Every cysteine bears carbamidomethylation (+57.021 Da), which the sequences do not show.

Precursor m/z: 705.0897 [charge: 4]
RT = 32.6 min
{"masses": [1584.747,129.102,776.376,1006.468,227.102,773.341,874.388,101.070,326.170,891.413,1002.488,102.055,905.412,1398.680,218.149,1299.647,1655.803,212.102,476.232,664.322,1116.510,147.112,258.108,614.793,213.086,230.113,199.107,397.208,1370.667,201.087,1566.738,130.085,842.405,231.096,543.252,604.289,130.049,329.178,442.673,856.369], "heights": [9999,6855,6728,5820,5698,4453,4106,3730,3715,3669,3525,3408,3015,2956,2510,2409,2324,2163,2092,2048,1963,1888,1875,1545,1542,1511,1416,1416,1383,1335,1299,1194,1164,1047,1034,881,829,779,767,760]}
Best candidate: RQEETETKPEVAEGVQTEATQEEAK
Confidence in the match: 99%
PTMs: none
Theoretical neutral mass: 2816.3312 Da
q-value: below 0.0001
Source protein: Large ribosomal subunit protein bL9 (rplI, A0AA87NP64)
Position in protein: 166-190
Stretches of unproven order: R1-E4, T5-E6, P9-E10, E13-G14, A19-T20
Peak labels:
147.112: y1
218.149: y2
476.232: y4
604.289: y5
776.376: y7
905.412: y8
1006.468: y9
543.252: b4
773.341: b6
874.388: b7
1002.488: b8
614.793: b10(2+)
664.322: b11(2+)
1398.680: b12
1584.747: b14
842.405: b15(2+)
129.102: y1-H2O
130.085: y1-NH3
329.178: y3-H2O
1116.510: y10-H2O
856.369: b7-H2O
1566.738: b14-H2O
199.107: int(PE-CO)
201.087: int(AE)
212.102: int(QT-H2O)
213.086: int(ET-H2O)
227.102: int(PE)
230.113: int(QT)
231.096: int(ET)
258.108: int(QE)
326.170: int(PEV)
397.208: int(PEVA)
101.070: imm Q
102.055: imm E

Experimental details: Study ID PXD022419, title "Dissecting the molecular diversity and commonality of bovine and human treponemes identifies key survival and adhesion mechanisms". Experimental condition: material: cell pellet. The digesting enzyme was trypsin. Data were collected on Q Exactive.